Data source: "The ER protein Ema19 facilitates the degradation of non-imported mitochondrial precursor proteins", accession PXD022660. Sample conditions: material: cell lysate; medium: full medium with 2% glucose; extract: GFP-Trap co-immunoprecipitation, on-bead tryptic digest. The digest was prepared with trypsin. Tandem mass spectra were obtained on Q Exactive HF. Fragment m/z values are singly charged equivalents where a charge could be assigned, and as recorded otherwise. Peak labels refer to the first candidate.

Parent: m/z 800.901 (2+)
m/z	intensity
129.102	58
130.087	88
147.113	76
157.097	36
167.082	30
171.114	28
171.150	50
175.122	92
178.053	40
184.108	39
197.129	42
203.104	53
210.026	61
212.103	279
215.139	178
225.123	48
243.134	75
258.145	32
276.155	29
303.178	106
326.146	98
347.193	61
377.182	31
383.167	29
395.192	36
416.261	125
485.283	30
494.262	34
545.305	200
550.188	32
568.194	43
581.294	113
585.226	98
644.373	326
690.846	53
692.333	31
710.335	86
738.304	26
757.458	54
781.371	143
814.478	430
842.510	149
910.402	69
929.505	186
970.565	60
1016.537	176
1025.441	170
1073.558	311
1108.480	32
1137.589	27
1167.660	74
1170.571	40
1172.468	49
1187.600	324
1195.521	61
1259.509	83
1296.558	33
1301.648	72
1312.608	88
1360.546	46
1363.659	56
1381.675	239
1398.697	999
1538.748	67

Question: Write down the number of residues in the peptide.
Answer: Residues: 15.

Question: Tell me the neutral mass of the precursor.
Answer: Evaluating 2 × (m/z − 1.00728) gives 1599.787 Da.

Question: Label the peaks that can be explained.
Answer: 171.114 int. GI, 175.122 y1, 184.108 int. PN-CO, 203.104 b2, 212.103 int. PN, 215.139 int. EI-CO, 225.123 int. EI-H2O, 243.134 int. EI, 303.178 y2, 326.146 int. PNN, 383.167 int. PNNG, 416.261 y3, 545.305 y4, 585.226 int. PNNGSD, 644.373 y5, 690.846 y13-H2O++, 757.458 y6, 814.478 y7, 929.505 y8, 1016.537 y9, 1073.558 y10, 1170.571 y11-NH3, 1187.600 y11, 1301.648 y12, 1381.675 y13-NH3, 1398.697 y13

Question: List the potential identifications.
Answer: TTPNNGSDGIVEIQR, firm, 99%